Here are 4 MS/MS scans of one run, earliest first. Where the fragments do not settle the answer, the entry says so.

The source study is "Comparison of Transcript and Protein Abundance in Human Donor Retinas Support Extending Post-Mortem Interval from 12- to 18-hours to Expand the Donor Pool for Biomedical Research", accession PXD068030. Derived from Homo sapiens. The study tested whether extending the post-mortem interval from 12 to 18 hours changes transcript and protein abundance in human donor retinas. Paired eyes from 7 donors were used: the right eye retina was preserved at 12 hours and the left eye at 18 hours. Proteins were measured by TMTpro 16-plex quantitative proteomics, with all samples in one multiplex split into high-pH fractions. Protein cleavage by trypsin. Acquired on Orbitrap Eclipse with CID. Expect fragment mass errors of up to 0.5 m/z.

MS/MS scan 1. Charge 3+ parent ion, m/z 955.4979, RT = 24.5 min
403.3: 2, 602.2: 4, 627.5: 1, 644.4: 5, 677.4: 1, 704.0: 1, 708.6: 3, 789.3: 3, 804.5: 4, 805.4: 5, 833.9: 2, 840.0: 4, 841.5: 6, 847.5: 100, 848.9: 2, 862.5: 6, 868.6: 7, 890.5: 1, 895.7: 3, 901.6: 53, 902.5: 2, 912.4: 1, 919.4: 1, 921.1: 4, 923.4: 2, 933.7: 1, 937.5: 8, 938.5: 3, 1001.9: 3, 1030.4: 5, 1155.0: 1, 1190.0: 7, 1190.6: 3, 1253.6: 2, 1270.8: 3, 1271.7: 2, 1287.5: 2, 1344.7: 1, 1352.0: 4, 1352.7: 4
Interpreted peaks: none made
What it could be: none found

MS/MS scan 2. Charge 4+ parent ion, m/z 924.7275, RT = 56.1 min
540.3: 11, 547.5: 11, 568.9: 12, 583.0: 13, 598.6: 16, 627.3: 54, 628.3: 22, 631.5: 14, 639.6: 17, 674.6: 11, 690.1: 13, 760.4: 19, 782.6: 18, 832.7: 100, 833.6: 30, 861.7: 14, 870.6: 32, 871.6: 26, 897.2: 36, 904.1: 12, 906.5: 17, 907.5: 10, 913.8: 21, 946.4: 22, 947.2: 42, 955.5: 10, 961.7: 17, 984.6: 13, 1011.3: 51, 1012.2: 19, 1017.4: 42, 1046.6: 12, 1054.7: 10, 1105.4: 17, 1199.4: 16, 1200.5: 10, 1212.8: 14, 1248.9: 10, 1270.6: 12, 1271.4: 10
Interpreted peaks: none made
What it could be: unassigned

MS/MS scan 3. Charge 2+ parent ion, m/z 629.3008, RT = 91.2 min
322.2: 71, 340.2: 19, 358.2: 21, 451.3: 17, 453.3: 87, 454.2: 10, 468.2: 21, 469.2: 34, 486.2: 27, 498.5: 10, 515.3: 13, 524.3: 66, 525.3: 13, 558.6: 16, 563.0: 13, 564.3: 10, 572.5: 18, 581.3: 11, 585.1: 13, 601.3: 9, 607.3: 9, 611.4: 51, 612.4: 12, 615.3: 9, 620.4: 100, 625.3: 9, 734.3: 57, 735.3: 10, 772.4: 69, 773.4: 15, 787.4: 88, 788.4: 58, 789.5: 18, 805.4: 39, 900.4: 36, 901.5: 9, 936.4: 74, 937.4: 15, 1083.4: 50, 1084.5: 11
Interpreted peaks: none made
What it could be: unknown

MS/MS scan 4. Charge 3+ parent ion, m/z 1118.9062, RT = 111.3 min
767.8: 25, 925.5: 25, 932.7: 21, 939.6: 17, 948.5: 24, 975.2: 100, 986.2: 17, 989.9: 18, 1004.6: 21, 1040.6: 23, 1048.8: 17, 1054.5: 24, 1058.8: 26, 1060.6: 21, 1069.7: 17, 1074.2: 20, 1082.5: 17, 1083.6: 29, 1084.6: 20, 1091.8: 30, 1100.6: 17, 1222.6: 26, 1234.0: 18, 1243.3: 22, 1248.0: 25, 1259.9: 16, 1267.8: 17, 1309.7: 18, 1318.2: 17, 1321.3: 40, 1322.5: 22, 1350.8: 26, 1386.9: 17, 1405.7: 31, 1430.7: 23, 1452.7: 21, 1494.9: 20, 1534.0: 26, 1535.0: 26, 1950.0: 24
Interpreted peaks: none made
What it could be: none found